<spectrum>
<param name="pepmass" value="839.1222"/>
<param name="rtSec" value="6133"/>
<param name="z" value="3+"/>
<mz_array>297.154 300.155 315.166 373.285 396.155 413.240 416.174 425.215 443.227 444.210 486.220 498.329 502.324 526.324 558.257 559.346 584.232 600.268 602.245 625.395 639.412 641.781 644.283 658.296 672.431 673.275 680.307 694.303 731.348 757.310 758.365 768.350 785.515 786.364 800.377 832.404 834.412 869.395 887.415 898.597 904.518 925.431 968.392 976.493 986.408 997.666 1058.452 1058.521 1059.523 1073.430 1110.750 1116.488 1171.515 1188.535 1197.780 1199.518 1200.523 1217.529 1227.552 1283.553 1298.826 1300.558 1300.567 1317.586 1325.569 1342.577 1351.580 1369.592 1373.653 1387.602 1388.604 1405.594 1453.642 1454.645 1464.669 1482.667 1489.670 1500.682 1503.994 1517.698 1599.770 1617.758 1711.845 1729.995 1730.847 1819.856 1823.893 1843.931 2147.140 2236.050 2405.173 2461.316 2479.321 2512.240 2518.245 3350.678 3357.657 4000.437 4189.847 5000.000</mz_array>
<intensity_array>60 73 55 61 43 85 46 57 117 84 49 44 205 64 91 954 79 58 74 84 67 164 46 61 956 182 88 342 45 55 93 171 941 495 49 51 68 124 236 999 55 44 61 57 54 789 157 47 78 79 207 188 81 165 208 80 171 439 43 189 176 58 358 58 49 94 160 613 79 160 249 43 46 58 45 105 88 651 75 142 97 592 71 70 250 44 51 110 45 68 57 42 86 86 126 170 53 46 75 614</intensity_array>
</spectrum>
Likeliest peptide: AATAQDDITGDGTTSIVLLIGELLK
Confidence in the match: 0.99
PTMs: none
Calculated monoisotopic mass: 2514.3429 Da
Precursor error: +0.8 ppm
Bond coverage: 17 of 24
Order taken from the database: A1-A4, G10-G12, L23-K25
Peak labels:
m/z 898.597: y8
m/z 672.431: y6
m/z 559.346: y5
m/z 785.515: y7
m/z 997.666: y9
m/z 1500.682: b16-H2O
m/z 1617.758: b17
m/z 786.364: b8
m/z 1217.529: b13
m/z 1300.567: b14-H2O
m/z 1730.847: b18
m/z 1388.604: b15-H2O iso1
m/z 887.415: b9
m/z 1197.780: y11
m/z 1110.750: y10
m/z 502.324: y4
m/z 1116.488: b12
m/z 673.275: b7
m/z 1298.826: y12
m/z 768.350: b8-H2O
m/z 1387.602: b15-H2O
m/z 869.395: b9-H2O
m/z 443.227: b5
m/z 1843.931: b19
m/z 1599.770: b17-H2O
m/z 758.365: a8
m/z 558.257: b6
m/z 413.240: int. LIGE
m/z 1199.518: b13-H2O
m/z 300.155: int. IGE
m/z 1729.995: y17
m/z 373.285: y3
m/z 297.154: b4-H2O
m/z 425.215: b5-H2O
m/z 315.166: b4
m/z 1405.594: b15

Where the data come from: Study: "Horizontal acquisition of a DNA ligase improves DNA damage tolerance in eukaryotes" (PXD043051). The sample was taken from Adineta vaga. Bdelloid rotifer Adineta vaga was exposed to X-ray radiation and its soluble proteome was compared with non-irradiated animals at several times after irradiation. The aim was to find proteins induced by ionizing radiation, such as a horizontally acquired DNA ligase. Sample conditions: material: whole animal soluble protein extract. Proteins were subjected to digestion with trypsin. Instrument of acquisition: timsTOF Pro.